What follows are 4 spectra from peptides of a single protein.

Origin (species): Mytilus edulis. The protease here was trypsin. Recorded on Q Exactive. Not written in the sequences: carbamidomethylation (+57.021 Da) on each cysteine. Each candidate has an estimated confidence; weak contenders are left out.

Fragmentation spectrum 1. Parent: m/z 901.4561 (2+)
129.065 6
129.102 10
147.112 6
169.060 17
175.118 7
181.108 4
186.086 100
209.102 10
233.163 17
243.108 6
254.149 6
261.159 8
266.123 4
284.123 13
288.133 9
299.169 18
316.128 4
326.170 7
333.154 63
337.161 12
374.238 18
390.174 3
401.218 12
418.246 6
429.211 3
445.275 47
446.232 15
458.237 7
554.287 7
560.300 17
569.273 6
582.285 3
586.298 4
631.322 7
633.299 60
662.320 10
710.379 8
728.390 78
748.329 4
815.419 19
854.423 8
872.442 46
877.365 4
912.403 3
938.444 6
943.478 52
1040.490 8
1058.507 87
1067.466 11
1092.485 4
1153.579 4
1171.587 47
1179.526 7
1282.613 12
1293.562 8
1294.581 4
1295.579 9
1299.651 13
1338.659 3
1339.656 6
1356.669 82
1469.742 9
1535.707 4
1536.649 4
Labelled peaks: int. AG at 129.065; y1-H2O at 129.102; y1 at 147.112; b2-NH3 at 169.060; b2 at 186.086; int. FI-CO at 233.163; int. FI at 261.159; int. PAD at 284.123; int. IGQ at 299.169; b3-NH3 at 316.128; b3 at 333.154; y4 at 374.238; b4-NH3 at 429.211; y5 at 445.275; y6 at 560.300; y13 2+ at 586.298; b6 at 631.322; y8-H2O at 710.379; y8 at 728.390; y9 at 815.419; y10 at 872.442; y11 at 943.478; y12-H2O at 1040.490; y12 at 1058.507; y14-NH3 at 1282.613; y14 at 1299.651; y15-H2O at 1338.659; y15 at 1356.669; y16 at 1469.742
Candidate: GQFIGQIDAGSPADAGGLK
Estimated probability: 99%

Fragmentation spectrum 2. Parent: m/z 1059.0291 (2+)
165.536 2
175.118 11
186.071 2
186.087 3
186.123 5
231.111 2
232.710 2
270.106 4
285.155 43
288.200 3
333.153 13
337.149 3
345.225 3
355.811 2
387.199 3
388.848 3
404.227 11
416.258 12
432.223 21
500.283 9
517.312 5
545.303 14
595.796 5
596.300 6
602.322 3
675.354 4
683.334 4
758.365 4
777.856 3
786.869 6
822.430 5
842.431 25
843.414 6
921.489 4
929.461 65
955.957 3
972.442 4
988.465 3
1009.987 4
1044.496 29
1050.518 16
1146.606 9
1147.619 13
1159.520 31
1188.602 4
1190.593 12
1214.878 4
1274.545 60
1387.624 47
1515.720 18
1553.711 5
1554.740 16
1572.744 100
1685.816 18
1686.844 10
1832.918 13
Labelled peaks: y1 at 175.118; int. GQ at 186.087; int. GK at 186.123; b3 at 285.155; y2 at 288.200; int. GQF at 333.153; y3 at 345.225; a4 at 404.227; y4 at 416.258; b4 at 432.223; a5 at 517.312; b5 at 545.303; b6 at 602.322; y14 2+ at 758.365; b15-H2O 2+ at 777.856; b15 2+ at 786.869; y8 at 842.431; y16 2+ at 843.414; y9 at 929.461; y10 at 1044.496; precursor-NH3 2+ at 1050.518; y11 at 1159.520; b11 at 1188.602; y12 at 1274.545; y13 at 1387.624; y14 at 1515.720; b15-H2O at 1554.740; b15 at 1572.744; y16 at 1685.816; y17 at 1832.918
Candidate: VGQFIGKIDDDSPAEEAGLR
Estimated probability: 99%

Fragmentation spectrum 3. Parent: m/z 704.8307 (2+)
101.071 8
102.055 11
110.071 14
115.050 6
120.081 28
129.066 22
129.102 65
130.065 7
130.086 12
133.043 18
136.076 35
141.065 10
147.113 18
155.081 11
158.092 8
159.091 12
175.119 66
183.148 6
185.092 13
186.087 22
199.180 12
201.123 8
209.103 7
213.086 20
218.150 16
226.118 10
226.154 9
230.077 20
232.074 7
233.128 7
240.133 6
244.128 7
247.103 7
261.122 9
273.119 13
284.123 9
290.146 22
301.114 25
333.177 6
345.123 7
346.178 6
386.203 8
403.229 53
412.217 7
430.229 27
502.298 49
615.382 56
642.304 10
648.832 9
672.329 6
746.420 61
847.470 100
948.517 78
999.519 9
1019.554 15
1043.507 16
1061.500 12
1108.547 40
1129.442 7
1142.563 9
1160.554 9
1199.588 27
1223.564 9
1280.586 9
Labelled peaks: a2 at 101.071; int. GG at 115.050; b2 at 129.066; immonium C(cam) at 133.043; a3 at 158.092; y1 at 175.119; b3 at 186.087; int. GGD at 230.077; y2-NH3 at 273.119; y2 at 290.146; b4 at 301.114; int. TML at 346.178; y3-NH3 at 386.203; y3 at 403.229; y4 at 502.298; y5 at 615.382; y6 at 746.420; y7 at 847.470; y8 at 948.517; y9 at 1108.547; y10 at 1223.564; y11 at 1280.586
Candidate: AGGDCTTMLVLDR
Estimated probability: 99%

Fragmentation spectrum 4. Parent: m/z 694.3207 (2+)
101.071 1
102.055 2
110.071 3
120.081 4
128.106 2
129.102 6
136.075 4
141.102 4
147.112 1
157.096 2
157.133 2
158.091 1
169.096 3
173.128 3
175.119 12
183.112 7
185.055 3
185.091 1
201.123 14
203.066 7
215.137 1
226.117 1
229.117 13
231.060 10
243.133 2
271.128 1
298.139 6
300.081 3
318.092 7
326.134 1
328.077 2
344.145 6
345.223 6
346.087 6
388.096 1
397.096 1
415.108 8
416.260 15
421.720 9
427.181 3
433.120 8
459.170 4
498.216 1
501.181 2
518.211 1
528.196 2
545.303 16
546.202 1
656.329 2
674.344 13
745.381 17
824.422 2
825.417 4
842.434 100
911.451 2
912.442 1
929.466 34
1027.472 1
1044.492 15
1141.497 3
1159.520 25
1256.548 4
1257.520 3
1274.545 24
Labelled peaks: immonium E at 102.055; int. PA-CO at 141.102; int. SP-CO at 157.096; y1-NH3 at 158.091; int. PA at 169.096; y1 at 175.119; int. DS-H2O at 185.055; int. SP at 185.091; a2 at 201.123; int. DS at 203.066; b2 at 229.117; int. DD at 231.060; int. PAE at 298.139; int. DDS-H2O at 300.081; int. DDS at 318.092; b3-H2O at 326.134; b3 at 344.145; y3 at 345.223; int. DDD at 346.087; y4 at 416.260; y8 2+ at 421.720; int. PAEE at 427.181; int. DDDS at 433.120; b4 at 459.170; int. PAEEA at 498.216; a5 at 518.211; b5-H2O at 528.196; y5 at 545.303; b5 at 546.202; y6-H2O at 656.329; y6 at 674.344; y7 at 745.381; y8-H2O at 824.422; y8 at 842.434; y9-H2O at 911.451; y9-NH3 at 912.442; y9 at 929.466; y10-NH3 at 1027.472; y10 at 1044.492; y11 at 1159.520; y12-NH3 at 1257.520; y12 at 1274.545
Candidate: IDDDSPAEEAGLR
Estimated probability: 99%

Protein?
SLC9A3R1 (MEDL_3036, A0A8S3PUB7).

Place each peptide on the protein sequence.
VGQFIGKIDDDSPAEEAGLR (220-239), IDDDSPAEEAGLR (227-239), AGGDCTTMLVLDR (266-278), GQFIGQIDAGSPADAGGLK (360-378).

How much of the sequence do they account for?
52 of 531 residues covered (10%).